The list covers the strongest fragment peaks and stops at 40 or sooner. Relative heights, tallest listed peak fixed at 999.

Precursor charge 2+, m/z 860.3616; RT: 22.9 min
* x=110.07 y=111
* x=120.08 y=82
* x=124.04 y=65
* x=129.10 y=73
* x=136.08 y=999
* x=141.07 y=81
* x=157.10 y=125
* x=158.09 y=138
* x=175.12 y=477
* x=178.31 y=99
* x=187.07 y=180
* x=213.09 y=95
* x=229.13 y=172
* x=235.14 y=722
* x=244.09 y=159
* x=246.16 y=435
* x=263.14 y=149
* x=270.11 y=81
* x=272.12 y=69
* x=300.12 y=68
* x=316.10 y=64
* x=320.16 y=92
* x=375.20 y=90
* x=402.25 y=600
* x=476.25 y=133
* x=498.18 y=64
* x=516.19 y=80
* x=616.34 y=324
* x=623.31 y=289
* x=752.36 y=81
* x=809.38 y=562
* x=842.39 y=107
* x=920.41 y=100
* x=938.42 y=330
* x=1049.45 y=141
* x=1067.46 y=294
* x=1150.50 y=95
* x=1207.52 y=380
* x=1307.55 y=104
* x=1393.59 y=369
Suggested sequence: YVGEGM[+15.9949]EEGEFTEAR (prob. 0.99)
Mods: oxidation on M6
Theoretical neutral mass: 1718.7094 Da
Error: -0.4 ppm
Intensity explained: 77%
Precursor neutral mass: 1718.709 Da
Termini: one end was not made by the enzyme
Peak assignments: 120.08 immonium F | 129.10 int(VG-CO) | 136.08 immonium Y | 157.10 int(VG) | 158.09 y1-NH3 | 175.12 y1 | 187.07 int(GE) | 229.13 y2-NH3 | 235.14 a2 | 244.09 int(GEG) | 246.16 y2 | 263.14 b2 | 320.16 b3 | 375.20 y3 | 476.25 y4 | 623.31 y5 | 752.36 y6 | 809.38 y7 | 920.41 y8-H2O | 938.42 y8 | 1049.45 y9-H2O | 1067.46 y9 | 1150.50 y10-CH4SO | 1207.52 y11-CH4SO | 1393.59 y13-CH4SO

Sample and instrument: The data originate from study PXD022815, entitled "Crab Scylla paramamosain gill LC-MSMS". Sample origin: Scylla paramamosain. Enzyme: trypsin. Spectra from Orbitrap Fusion Lumos, fragmentation method HCD.